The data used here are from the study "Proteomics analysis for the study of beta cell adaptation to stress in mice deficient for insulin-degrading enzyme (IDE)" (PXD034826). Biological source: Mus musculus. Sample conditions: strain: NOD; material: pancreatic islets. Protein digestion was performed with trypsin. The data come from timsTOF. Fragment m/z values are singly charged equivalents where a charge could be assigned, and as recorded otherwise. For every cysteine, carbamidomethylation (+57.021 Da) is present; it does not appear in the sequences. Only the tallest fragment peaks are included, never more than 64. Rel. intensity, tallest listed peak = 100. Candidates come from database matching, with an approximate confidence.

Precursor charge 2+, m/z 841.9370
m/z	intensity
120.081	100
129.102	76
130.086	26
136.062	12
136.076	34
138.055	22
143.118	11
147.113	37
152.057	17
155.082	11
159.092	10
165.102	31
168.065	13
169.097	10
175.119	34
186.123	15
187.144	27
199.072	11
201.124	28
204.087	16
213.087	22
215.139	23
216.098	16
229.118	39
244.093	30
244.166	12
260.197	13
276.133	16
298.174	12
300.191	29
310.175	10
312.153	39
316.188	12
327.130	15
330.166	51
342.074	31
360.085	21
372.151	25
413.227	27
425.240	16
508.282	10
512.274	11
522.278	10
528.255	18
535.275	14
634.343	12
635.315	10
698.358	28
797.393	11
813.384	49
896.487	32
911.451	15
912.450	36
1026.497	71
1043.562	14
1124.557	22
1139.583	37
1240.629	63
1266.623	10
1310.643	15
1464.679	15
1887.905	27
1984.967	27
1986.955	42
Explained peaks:
- y(1), 175.119
- y(3), 413.227
- y(4), 528.255
- y(6), 698.358
- y(7), 813.384
- y(8), 912.450
- y(9), 1026.497
- y(10), 1139.583
- y(11), 1240.629
- b(2), 229.118
- b(3), 330.166
- b(3)-H2O, 312.153
- b(4)-H2O, 425.240
- a(2), 201.124
- int TIT-H2O, 298.174
- int TIT, 316.188
Ranking:
  VETITLNVDAVDTHR [almost certain]
Calculated mass: 1681.8635 Da
Precursor error: -2.4 ppm
Precursor neutral mass: 1681.859 Da